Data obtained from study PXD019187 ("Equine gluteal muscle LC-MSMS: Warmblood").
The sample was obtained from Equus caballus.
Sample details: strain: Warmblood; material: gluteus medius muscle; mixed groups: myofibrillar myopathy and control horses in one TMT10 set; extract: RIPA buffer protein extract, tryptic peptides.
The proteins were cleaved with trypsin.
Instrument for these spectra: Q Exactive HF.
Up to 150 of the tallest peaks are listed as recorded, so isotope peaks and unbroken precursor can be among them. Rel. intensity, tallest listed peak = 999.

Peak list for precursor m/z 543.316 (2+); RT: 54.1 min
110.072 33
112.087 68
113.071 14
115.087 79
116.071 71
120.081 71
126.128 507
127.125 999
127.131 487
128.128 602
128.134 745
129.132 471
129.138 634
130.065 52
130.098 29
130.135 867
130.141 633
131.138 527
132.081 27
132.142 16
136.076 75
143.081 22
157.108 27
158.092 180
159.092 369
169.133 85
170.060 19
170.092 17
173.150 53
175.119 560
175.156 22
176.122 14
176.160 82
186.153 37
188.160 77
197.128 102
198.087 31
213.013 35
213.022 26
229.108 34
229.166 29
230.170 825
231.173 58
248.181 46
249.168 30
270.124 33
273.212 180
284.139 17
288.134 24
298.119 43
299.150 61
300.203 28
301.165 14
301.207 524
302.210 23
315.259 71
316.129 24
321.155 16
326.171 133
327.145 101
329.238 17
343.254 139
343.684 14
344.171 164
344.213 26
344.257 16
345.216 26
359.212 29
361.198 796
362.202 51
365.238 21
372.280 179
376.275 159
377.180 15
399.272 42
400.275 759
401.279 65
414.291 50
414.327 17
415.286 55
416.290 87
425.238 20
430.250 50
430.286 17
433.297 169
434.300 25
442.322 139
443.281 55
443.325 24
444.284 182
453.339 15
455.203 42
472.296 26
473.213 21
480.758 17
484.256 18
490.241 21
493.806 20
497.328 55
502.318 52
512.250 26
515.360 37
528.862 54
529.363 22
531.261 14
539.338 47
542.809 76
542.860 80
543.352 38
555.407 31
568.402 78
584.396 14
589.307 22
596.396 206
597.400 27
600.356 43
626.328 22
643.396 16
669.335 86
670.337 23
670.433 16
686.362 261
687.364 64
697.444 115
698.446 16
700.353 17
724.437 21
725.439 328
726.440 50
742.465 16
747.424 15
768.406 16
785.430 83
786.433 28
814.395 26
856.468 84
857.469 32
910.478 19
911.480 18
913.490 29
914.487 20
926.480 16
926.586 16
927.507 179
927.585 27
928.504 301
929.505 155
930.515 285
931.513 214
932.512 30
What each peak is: {"175.119": "y1", "361.198": "y2", "490.241": "y3", "589.307": "y4", "686.362": "y5", "343.684": "y5^2+", "785.430": "y6", "301.207": "b1", "400.275": "b2", "497.328": "b3", "596.396": "b4", "725.439": "b5", "157.108": "y1-H2O", "158.092": "y1-NH3", "344.171": "y2-NH3", "473.213": "y3-NH3", "669.335": "y5-NH3", "768.406": "y6-NH3", "273.212": "a1", "372.280": "a2", "568.402": "a4", "697.444": "a5", "169.133": "internal-VP-CO", "197.128": "internal-VP", "288.134": "internal-EW-CO", "298.119": "internal-EW-H2O", "316.129": "internal-EW", "326.171": "internal-PVE", "425.238": "internal-VPVE", "512.250": "internal-PVEW", "112.087": "Imm-R-NH3", "159.092": "Imm-W", "230.170": "whole tag", "126.128": "reporter ion", "127.125": "reporter ion", "127.131": "reporter ion", "128.128": "reporter ion", "128.134": "reporter ion", "129.132": "reporter ion", "129.138": "reporter ion", "130.135": "reporter ion", "130.141": "reporter ion", "131.138": "reporter ion", "132.142": "reporter ion isotope", "176.122": "y1 isotope", "231.173": "whole tag isotope", "302.210": "b1 isotope", "362.202": "y2 isotope", "401.279": "b2 isotope", "597.400": "b4 isotope", "670.337": "y5-NH3 isotope", "687.364": "y5 isotope", "698.446": "a5 isotope", "726.440": "b5 isotope", "786.433": "y6 isotope"}
Likeliest peptide: [TMT6plex]-AVPVEWR
Confidence: 99%
Lower-ranked matches: none in contention
Mods: a TMT 6/10/11-plex tag on the N-terminus; Elemental formula: C48[13C]4H81N12[15N]O12; Intensity explained: 73%; Backbone bonds with an ion: 6 of 6; Protein: Obscurin (OBSCN, A0A9L0SKN7); Neutral mass: 1084.617 Da